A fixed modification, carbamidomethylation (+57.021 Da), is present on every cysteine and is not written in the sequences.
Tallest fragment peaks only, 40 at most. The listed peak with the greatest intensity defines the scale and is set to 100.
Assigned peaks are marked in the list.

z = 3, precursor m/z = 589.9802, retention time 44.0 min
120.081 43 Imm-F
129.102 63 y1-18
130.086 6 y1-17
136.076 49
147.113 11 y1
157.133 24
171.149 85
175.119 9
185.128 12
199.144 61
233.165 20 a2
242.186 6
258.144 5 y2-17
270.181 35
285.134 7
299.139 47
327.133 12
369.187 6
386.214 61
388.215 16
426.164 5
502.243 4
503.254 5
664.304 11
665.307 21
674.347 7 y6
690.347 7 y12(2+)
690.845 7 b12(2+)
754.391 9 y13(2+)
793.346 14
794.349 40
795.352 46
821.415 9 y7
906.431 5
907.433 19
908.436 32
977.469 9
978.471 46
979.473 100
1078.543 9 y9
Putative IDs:
* FLKDVSEKFNGDLQK: 90%
Elemental formula: C80H126N20O25
Monoisotopic mass: 1766.9203 Da
Precursor mass error: -0.9 ppm
Intensity explained: 20%
Bond coverage: 7 of 14
From protein: Alpha-1,4 glucan phosphorylase (Ferpe_1806, H9UEB6)
Residues: 399-413
Taxon: Fervidobacterium pennivorans
Precursor neutral mass: 1766.919 Da

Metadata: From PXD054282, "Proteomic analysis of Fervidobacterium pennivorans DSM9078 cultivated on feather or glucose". Sample from Fervidobacterium pennivorans DSM 9078. Sample details: strain: DSM 9078; genome: CP003260. The protein sample was treated with trypsin for digestion. Measurements were performed with Orbitrap Exploris 480 as the instrument.